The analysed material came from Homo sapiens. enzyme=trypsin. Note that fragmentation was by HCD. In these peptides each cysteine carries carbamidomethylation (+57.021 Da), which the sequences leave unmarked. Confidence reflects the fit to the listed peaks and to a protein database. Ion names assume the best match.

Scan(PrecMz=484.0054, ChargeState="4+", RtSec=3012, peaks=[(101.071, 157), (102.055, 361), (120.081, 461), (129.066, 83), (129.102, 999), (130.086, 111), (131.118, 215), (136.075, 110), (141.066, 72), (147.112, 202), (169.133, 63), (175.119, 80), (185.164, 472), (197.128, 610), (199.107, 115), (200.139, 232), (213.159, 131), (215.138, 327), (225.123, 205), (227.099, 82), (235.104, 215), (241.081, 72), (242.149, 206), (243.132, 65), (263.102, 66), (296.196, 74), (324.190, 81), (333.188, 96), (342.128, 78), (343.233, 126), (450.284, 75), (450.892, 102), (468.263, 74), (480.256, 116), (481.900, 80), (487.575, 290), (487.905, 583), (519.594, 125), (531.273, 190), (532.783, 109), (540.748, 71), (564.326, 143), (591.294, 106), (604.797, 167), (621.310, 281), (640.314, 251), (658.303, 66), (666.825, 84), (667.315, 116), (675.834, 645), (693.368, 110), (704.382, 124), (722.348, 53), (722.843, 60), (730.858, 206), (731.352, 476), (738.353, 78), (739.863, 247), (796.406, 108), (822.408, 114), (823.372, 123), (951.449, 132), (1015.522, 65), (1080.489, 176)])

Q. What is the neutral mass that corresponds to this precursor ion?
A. The calculation (m/z − 1.00728) × 4 returns 1931.992 Da.

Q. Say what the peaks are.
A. 101.071: imm Q | 102.055: a1 | 120.081: imm F | 129.102: y1-18 | 130.086: y1-17 | 147.112: y1 | 185.164: int(LV-28) | 200.139: int(AK) | 213.159: int(LV) | 215.138: a2 | 225.123: b2-18 | 242.149: int(LQ) | 243.132: b2 | 324.190: b3-18 | 450.284: y3 | 450.892: y11(3+) | 531.273: y13(3+) | 540.748: y8(2+) | 564.326: y4 | 604.797: y9(2+) | 640.314: y10(2+) | 666.825: y11-18(2+) | 667.315: y11-17(2+) | 675.834: y11(2+) | 693.368: y5 | 730.858: y12-18(2+) | 731.352: y12-17(2+) | 739.863: y12(2+) | 796.406: y13(2+) | 822.408: y6 | 951.449: y7 | 1080.489: y8

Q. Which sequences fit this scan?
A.
1) ELVLQAAKEEEENFRK, probability 0.99

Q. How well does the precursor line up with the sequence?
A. The deviation from the calculated m/z of 484.0061 is -1.4 ppm.

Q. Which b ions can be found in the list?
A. b2.

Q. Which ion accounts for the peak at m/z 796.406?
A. m/z 796.406 is labelled y13(2+), which refers to the last 13 residues (LQAAKEEEENFRK), charge 2+.